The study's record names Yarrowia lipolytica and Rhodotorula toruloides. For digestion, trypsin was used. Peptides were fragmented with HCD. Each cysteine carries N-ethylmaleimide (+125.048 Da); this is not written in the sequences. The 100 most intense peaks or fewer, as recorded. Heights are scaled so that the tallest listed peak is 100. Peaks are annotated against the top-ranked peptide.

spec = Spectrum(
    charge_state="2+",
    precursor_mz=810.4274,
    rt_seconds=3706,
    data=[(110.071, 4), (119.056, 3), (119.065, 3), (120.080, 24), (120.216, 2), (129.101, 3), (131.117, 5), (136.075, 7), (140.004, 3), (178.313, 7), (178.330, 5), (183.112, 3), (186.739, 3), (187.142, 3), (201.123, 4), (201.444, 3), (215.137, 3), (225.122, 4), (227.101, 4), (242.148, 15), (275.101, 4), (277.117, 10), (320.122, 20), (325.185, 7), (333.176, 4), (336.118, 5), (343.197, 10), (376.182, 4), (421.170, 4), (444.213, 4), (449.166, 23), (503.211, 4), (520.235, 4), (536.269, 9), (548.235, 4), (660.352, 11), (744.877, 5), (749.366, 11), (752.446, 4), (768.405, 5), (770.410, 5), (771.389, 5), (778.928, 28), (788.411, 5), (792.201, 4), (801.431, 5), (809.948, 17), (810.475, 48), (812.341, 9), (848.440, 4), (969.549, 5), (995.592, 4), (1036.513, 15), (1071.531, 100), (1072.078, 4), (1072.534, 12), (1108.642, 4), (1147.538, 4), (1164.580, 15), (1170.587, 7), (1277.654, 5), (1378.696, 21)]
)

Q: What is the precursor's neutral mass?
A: Multiplying (m/z − 1.00728) by 2 gives a neutral mass of 1618.840 Da.

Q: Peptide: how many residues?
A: 15 residues in total.

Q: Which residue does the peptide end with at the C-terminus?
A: Lysine (K).

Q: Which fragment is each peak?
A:
  129.101 y1-18
  225.122 b2-17
  242.148 b2
  325.185 b3-18
  333.176 y3
  343.197 b3
  744.877 y14-18^2+
  749.366 y7
  848.440 y8
  1036.513 y10
  1147.538 y11-17
  1164.580 y11
  1277.654 y12
  1378.696 y13

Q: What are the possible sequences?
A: IQTLQSTVSSLEADK
Confidence: 0.99

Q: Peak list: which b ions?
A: b2 and b3.

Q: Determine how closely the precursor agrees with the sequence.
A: Calculated m/z 810.4280 implies an error of -0.7 ppm.

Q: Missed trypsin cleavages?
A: No missed cleavages.

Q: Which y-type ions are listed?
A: y3, y7, y8, y10, y11, y12 and y13.